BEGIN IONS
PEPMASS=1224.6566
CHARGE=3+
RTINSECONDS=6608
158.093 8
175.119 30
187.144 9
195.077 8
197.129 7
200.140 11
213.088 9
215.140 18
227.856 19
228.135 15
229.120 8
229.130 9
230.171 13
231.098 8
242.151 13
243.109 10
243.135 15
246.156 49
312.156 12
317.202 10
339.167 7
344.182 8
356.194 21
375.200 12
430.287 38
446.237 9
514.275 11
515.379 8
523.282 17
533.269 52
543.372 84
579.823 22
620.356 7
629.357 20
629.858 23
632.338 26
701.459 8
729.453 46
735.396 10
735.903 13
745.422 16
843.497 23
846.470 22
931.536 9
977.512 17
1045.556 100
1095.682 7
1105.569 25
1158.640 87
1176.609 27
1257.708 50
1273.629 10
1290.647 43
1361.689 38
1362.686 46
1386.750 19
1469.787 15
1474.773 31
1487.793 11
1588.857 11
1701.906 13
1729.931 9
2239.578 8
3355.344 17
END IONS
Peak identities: y1-17 158.09 | y1 175.12 | internal-TL-28 187.14 | internal-TL-18 197.13 | internal-NL-28 200.14 | internal-ET-18 213.09 | internal-TL 215.14 | internal-NL 228.14 | internal-DL 229.12 | y2-17 229.13 | tag ion 230.17 | internal-ET 231.10 | internal-LQ 242.15 | internal-QN 243.11 | internal-LE 243.14 | y2 246.16 | b1 317.20 | internal-ETL 344.18 | internal-LQN 356.19 | y3 375.20 | b2 430.29 | y4 446.24 | a3 515.38 | y5 533.27 | b3 543.37 | y6 632.34 | a4 701.46 | b4 729.45 | y7 745.42 | b5 843.50 | y8 846.47 | y9 977.51 | b7 1045.56 | y10 1105.57 | b8 1158.64 | y11 1176.61 | b9 1257.71 | y12-17 1273.63 | y12 1290.65 | y13 1361.69 | y13 13C 1362.69 | b10 1386.75 | b11-18 1469.79 | y14 1474.77 | b11 1487.79 | y16 1701.91 | b13 1729.93
Hits: {"[TMT6plex]-SLIWNSDLVETLELQNLLANAQMTIVSAEAR": "high, 99%"}
Formula: C158[13C]4H268N41[15N]O52S
Monoisotopic mass: 3670.9443 Da
Share of listed intensity explained: 84%
Cleavages seen: 26 of 30
Species: Drosophila melanogaster
Precursor neutral mass: 3670.948 Da
Order not shown by the fragments: S6-D7, L12-E13, L14-Q15, N16-L17

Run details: The sample was sourced from Drosophila melanogaster. Sample details: extract: iPOND streptavidin pull-down of EdU-labelled nascent chromatin; multiplexed conditions: EdU pulse and thymidine chase replicates. Peptides were generated by digestion with trypsin. Which fragmentation method? HCD.